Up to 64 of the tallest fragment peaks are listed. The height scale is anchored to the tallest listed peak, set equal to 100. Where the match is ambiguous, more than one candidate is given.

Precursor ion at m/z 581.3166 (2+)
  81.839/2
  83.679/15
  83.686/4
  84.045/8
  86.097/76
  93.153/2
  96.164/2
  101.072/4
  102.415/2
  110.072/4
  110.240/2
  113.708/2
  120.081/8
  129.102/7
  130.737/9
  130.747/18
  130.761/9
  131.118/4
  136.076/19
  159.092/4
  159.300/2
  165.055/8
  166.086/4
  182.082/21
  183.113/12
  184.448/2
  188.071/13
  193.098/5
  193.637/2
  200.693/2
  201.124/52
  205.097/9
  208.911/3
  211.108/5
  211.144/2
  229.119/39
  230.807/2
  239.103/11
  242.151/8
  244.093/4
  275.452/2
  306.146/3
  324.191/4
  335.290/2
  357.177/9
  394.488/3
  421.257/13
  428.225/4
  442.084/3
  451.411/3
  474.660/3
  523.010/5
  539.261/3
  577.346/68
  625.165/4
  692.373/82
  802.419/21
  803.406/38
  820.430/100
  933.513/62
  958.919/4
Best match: EVIQDGVRVF (0.99)
Monoisotopic mass: 1160.6190 Da; Mass error: -0.3 ppm; Matched intensity: 72%; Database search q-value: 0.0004; Source protein: Iron-sulfur cluster assembly 1 homolog, mitochondrial (ISCA1, Q9BUE6); Observed mass: 1160.619 Da; Order not fixed by the main ion series: E1-V2, G6-V7, R8-V9
Peaks accounted for:
84.045 immonium E-H2O
86.097 immonium L/I
101.072 immonium Q
120.081 immonium F
166.086 y1
201.124 a2
211.108 b2-H2O
229.119 b2
242.151 int(IQ)
244.093 int(QD)
324.191 b3-H2O
357.177 int(IQD)
421.257 y3
428.225 int(DGVR)
577.346 y5
692.373 y6
802.419 y7-H2O
803.406 y7-NH3
820.430 y7
933.513 y8

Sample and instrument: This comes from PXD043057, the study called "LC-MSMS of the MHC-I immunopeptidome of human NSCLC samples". organism=Homo sapiens. Sample details: material: lung tumor tissue; clinical group: non-small cell lung carcinoma; extract: MHC class I immunoprecipitation (W6/32), eluted peptides. The peptides were analyzed without enzymatic digestion. The measurements were made on orbitrap.